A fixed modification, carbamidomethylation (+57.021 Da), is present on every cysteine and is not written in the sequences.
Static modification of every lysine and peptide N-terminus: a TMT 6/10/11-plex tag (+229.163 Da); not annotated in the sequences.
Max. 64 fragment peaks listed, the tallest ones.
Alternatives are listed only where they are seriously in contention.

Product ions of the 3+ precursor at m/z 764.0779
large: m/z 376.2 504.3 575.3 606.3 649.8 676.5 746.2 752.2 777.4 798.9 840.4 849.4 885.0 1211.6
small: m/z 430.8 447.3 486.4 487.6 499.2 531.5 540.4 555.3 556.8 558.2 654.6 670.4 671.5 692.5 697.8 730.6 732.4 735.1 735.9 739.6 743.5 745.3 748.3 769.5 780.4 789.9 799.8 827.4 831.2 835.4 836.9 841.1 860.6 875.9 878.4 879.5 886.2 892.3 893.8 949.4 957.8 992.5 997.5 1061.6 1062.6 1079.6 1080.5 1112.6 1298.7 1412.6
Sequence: DPIDVDLDVSNTTTAQK - 99%
PTMs: only the fixed ones | Elemental formula: C92[13C]8H166N22[15N]2O36 | Error: +0.6 ppm | Matched intensity: 63% | Protein match: Isoform PML-11 of Protein PML (PML, P29590-11) | Protein positions: 412-428 | Taxon: Homo sapiens
Interpreted peaks: 376.2 = y1, 486.4 = y2-H2O, 504.3 = y2, 540.4 = y8 2+, 555.3 = b3, 556.8 = b8 2+, 575.3 = y3, 606.3 = b9 2+, 649.8 = b10 2+, 670.4 = b4, 676.5 = y4, 748.3 = b12-H2O 2+, 769.5 = b5, 777.4 = y5, 798.9 = b13-H2O 2+, 849.4 = b14-H2O 2+, 878.4 = y6, 885.0 = b15-H2O 2+, 992.5 = y7, 997.5 = b7, 1061.6 = y8-H2O, 1062.6 = y8-NH3, 1079.6 = y8, 1080.5 = y8 iso1, 1112.6 = b8, 1211.6 = b9, 1298.7 = b10, 1412.6 = b11

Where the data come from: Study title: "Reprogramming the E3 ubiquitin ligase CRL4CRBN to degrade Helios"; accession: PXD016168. In terms of species, the sample is from Homo sapiens. Sample details: run type: fraction series; strain: Jurkat; material: cells; health: T-cell acute lymphoblastic leukemia cell line; time: 4 hours; tmt channels: vehicle (DMSO) x3, ALV1 1 µM, ALV2 1 µM; fraction: 1. Peptides were produced with trypsin as the protease. Fragmentation was carried out by CID, with Orbitrap Fusion Lumos as the instrument. Fragment m/z values are accurate only to about 0.5.